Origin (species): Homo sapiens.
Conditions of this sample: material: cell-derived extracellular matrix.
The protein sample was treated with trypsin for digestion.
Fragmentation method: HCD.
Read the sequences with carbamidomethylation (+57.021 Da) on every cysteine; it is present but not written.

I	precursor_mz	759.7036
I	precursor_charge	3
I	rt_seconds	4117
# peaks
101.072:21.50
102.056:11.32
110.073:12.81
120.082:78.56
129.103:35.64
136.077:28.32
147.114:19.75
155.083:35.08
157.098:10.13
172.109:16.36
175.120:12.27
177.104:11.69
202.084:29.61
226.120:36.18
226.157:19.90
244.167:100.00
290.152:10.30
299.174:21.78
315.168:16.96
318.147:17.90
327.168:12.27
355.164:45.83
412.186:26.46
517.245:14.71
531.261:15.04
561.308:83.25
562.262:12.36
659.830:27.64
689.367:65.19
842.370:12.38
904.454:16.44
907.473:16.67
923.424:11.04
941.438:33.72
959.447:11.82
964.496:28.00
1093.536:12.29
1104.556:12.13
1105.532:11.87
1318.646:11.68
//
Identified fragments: 147.114: y(1) +K; 244.167: y(2) +P; 561.308: y(5) +PGY; 689.367: y(7) +GA; 907.473: y(9) +FA; 964.496: y(10) +G; 1093.536: y(11) +E; 1318.646: y(14) +PGA; 659.830: y(14)++; 157.098: b(2) +GV; 959.447: b(11); 226.157: y(2)-H2O; 842.370: b(10)-H2O; 941.438: b(11)-H2O; 129.103: a(2); 155.083: internal PG; 202.084: internal GSG; 226.120: internal PGA; 318.147: internal PGY; 355.164: internal PGAE; 412.186: internal PGAEG; 101.072: imm. Q; 102.056: imm. E; 120.082: imm. F; 136.077: imm. Y
Likeliest peptide: GVDGQTGSGTVPGAEGFAGAPGYPK, 90%
Molecular formula: C99H149N27O35 | Error: +7.9 ppm | Backbone bonds with an ion: 9 of 24 | Protein match: EMILIN-2 (EMILIN2, Q9BXX0) | Organism: Homo sapiens | Order taken from the database: G1-V2, D3-V11, P12-A14, F17-A18, G19-A20, P21-Y23